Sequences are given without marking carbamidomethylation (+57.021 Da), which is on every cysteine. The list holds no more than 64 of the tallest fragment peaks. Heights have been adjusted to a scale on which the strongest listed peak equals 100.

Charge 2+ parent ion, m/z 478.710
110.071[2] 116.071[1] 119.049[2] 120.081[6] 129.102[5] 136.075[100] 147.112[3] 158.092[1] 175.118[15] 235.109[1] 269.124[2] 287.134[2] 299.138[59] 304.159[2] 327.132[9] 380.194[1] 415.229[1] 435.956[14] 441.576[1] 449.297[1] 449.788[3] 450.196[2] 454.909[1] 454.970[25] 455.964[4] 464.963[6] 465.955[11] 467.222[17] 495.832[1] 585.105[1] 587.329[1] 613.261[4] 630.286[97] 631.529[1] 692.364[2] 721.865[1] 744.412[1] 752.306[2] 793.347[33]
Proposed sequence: YYYYER [99%]
Molecular formula: C47H57N9O13 | Bond coverage: 5 of 5
Fragment ions: [(136.075, "imm Y"), (630.286, "y4"), (299.138, "a2"), (793.347, "y5"), (467.222, "y3"), (175.118, "y1"), (327.132, "b2"), (613.261, "y4-NH3"), (450.196, "y3-NH3"), (304.159, "y2"), (287.134, "y2-NH3"), (158.092, "y1-NH3")]

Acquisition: The sample originates from Homo sapiens. Cleavage enzyme: trypsin. Fragmentation used: HCD.